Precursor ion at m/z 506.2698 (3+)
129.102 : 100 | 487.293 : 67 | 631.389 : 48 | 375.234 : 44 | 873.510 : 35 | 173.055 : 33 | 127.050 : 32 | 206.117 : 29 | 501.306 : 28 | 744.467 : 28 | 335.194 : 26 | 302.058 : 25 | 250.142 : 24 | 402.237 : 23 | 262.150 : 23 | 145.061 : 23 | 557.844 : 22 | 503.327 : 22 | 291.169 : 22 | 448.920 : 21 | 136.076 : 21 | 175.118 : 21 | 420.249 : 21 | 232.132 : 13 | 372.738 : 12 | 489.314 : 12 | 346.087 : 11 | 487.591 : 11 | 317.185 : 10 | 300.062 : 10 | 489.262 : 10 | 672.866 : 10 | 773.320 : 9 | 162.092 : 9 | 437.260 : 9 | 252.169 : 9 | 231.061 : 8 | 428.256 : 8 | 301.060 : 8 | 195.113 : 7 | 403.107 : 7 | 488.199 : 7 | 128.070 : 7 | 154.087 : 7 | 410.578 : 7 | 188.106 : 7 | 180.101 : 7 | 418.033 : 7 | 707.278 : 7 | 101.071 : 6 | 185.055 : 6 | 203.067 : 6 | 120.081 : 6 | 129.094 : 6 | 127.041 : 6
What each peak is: y1 +R 175.12; y2 +S 262.15; y3 +L 375.23; y4 +K 503.33; y4++ 252.17; y6 +GA 631.39; y7 +L 744.47; y7++ 372.74; y8 +E 873.51; y8++ 437.26; y9++ +K 501.31; y10++ +L 557.84; y11+++ +D 410.58; y12++ +D 672.87; y12+++ 448.92; b2 +GD 173.06; b4 +DD 403.11; b7 +LKE 773.32; y8-H2O++ 428.26; a2 145.06; int(DDD) 346.09
Call: GDDDLKELGAKLSR
Reliability: 99%
Chemical formula: C63H109N19O24; Cleavages seen: 11 of 13; Source protein: FAD-dependent oxygenase, putative (AFUA_3G00840, Q4WFW0); Protein positions: 37-50; Neutral mass: 1515.788 Da; Residues the ladder does not order: G1-D2, G9-A10

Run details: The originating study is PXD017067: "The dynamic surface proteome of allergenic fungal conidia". Protein digestion was performed with trypsin. The instrument used was Q Exactive.